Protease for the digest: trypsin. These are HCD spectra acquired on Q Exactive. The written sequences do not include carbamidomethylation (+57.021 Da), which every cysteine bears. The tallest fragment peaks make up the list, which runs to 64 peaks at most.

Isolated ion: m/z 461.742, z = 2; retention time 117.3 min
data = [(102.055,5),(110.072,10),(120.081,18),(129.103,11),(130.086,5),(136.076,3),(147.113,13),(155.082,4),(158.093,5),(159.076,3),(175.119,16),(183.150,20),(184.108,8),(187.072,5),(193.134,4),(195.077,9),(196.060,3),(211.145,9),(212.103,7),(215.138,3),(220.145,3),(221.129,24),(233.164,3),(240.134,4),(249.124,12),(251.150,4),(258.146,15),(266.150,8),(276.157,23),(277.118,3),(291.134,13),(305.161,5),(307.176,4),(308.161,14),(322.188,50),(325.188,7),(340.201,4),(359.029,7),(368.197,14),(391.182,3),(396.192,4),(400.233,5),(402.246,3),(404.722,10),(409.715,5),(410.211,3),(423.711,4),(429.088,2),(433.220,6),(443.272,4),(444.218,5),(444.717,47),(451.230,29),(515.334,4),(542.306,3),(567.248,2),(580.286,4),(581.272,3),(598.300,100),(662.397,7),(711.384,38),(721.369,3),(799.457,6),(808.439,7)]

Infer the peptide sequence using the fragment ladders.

The precursor is at m/z 461.742, its charge is 2+, and its neutral mass is 921.469 Da.

y series from the C-terminal end, starting value H2O + H+ (19.018):
y1 175.119: +156.101 = R
y2 322.188: +147.069 = F
y3 451.230: +129.042 = E
y4 598.300: +147.070 = F
y5 711.384: +113.084 = L/I
y6 808.439: +97.055 = P
Remainder from the last y ion to MH+: 114.04 = N

b series (read from the N-terminus; start 1.007, a proton):
b2 212.103: +211.096 = a gap (could be N + P, in either order)
b3 325.188: +113.085 = L/I

It matches NPLFEFR, which is 921.471 Da by calculation. The steps do not tell L from I, so the letters chosen there are not shown by the ladders.

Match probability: 99%
Peak labels:
598.300 y4
322.188 y2
711.384 y5
451.230 y3
183.150 int PL-28
120.081 imm(F)
175.119 y1
308.161 b3-17
249.124 int FE-28
404.722 y6^2+
211.145 int PL
195.077 b2-17
184.108 a2
325.188 b3
212.103 b2
808.439 y6
433.220 y3-18
305.161 y2-17
102.055 imm(E)
158.093 y1-17
307.176 b3-18
580.286 y4-18
581.272 y4-17
277.118 int FE